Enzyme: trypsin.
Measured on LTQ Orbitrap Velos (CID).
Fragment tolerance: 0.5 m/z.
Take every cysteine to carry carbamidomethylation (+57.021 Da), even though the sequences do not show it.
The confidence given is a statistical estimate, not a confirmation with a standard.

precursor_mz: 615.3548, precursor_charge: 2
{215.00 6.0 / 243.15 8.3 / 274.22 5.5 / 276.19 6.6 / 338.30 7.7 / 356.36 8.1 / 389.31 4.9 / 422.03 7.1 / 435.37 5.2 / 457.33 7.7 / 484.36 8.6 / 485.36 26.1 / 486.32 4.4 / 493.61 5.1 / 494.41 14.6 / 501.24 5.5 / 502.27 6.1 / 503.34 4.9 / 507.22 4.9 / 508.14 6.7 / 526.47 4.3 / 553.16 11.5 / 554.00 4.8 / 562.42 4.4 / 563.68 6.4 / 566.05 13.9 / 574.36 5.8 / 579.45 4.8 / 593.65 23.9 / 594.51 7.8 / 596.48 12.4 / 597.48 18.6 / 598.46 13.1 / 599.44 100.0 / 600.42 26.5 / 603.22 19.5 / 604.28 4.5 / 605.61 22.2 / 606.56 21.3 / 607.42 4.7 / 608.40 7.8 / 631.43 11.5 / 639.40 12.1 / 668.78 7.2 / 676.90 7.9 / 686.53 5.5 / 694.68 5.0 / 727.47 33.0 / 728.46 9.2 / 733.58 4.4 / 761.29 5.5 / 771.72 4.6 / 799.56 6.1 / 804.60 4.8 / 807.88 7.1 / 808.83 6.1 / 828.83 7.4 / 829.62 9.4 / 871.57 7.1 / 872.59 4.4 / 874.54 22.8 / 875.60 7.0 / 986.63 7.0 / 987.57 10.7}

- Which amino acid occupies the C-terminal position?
  R, that is, arginine.

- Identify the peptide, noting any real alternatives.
  1. ELLFQPEVVR (99%)

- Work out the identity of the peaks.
  * 243.15 = b(2)
* 274.22 = y(2)
* 338.30 = b(3)-H2O
* 356.36 = b(3)
* 484.36 = y(4)-H2O
* 485.36 = b(4)-H2O or y(4)-NH3
* 494.41 = y(8)²⁺
* 502.27 = y(4)
* 503.34 = b(4)
* 599.44 = y(5)
* 600.42 = y(5) isotope
* 631.43 = b(5)
* 727.47 = y(6)
* 728.46 = b(6)
* 874.54 = y(7)
* 875.60 = y(7) isotope
* 987.57 = y(8)

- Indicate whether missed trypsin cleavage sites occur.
  No site was missed.

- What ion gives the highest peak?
  The identity of the m/z 599.44 peak is y(5): the last 5 residues (PEVVR), charge 1+.

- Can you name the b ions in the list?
  b2, b3, b4, b5 and b6.